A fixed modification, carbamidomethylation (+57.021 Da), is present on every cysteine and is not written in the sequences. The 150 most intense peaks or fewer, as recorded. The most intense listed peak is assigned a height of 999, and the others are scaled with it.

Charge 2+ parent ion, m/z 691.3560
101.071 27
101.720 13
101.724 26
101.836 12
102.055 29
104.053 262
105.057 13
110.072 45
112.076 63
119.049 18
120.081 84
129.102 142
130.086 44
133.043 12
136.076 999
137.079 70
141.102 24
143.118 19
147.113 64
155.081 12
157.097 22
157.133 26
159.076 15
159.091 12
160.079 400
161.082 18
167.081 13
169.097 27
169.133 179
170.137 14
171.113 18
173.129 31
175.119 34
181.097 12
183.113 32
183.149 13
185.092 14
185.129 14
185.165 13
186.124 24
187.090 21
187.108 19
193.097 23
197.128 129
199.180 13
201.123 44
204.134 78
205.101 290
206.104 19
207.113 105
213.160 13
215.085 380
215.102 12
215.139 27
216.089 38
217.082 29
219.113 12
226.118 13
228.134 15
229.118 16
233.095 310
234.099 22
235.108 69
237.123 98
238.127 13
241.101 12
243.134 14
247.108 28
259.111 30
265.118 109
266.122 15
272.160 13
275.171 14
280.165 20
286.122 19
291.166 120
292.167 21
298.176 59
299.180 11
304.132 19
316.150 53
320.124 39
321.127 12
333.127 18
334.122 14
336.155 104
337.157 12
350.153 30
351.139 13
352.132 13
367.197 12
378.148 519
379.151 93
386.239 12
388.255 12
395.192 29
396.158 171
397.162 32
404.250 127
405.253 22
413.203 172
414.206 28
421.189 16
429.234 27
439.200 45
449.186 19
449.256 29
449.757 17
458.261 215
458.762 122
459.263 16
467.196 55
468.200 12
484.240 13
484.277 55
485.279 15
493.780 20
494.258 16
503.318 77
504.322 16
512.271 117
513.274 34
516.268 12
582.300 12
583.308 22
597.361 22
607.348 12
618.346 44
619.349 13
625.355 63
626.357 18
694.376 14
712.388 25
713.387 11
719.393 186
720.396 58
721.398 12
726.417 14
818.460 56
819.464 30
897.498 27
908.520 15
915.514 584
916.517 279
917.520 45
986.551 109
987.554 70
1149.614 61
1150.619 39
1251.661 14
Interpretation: MTYAPVTDVLSGK (0.99)
Molecular formula: C61H100N14O20S
Error: +1.1 ppm
Matched intensity: 82%
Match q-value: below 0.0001
Source protein: Asparagine--tRNA ligase (asnS, B6EKD0)
Protein positions: 1-13
Species: Aliivibrio salmonicida
Neutral mass: 1380.697 Da
Residues whose order the peaks leave open: M1-T2
Peak identities: 104.053 Imm-M, 105.057 Imm-M M+1, 129.102 y1-H2O, 130.086 y1-NH3, 136.076 Imm-Y, 137.079 Imm-Y M+1, 141.102 int. AP-CO, 147.113 y1, 169.097 int. AP, 169.133 int. PV-CO, 170.137 int. PV-CO M+1, 173.129 int. VT-CO, 183.113 int. VT-H2O, 185.165 int. VL-CO, 186.124 y2-H2O, 187.108 y2-NH3, 197.128 int. PV, 201.123 int. VT, 204.134 y2, 205.101 a2, 206.104 a2 M+1, 207.113 int. YA-CO, 213.160 int. VL, 215.085 b2-H2O, 215.102 int. DV, 216.089 b2-H2O M+1, 217.082 int. TD, 233.095 b2, 234.099 b2 M+1, 235.108 int. YA, 237.123 int. TY-CO, 238.127 int. TY-CO M+1, 247.108 int. TY-H2O, 265.118 int. TY, 266.122 int. TY M+1, 280.165 int. PVT-H2O, 291.166 y3, 292.167 y3 M+1, 298.176 int. PVT, 299.180 int. PVT M+1, 316.150 int. VTD, 336.155 int. TYA, 337.157 int. TYA M+1, 378.148 b3-H2O, 379.151 b3-H2O M+1, 386.239 y4-H2O, 396.158 b3, 397.162 b3 M+1, 404.250 y4, 405.253 y4 M+1, 413.203 int. PVTD, 414.206 int. PVTD M+1, 429.234 int. TDVL, 439.200 a4, 449.186 b4-H2O, 449.256 y9-H2O^2, 449.757 y9-H2O^2 M+1, 458.261 y9^2, 458.762 y9^2 M+1, 459.263 y9^2 M+2, 467.196 b4, 468.200 b4 M+1, 493.780 y10^2, 503.318 y5, 504.322 y5 M+1, 512.271 int. PVTDV, 513.274 int. PVTDV M+1, 618.346 y6, 619.349 y6 M+1, 625.355 int. PVTDVL, 626.357 int. PVTDVL M+1, 719.393 y7, 720.396 y7 M+1, 721.398 y7 M+2, 818.460 y8, 819.464 y8 M+1, 897.498 y9-H2O, 915.514 y9, 916.517 y9 M+1, 917.520 y9 M+2, 986.551 y10, 987.554 y10 M+1, 1149.614 y11, 1150.619 y11 M+1

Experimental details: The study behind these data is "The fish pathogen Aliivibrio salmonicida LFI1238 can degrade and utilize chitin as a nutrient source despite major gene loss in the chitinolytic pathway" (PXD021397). The sample was taken from Aliivibrio salmonicida LFI1238. Conditions of this sample: strain: LFI1238; medium: minimal medium with 1% beta-chitin as sole carbon source; time: mid-exponential phase. Proteolysis: trypsin. Instrument and fragmentation method: Q Exactive, HCD.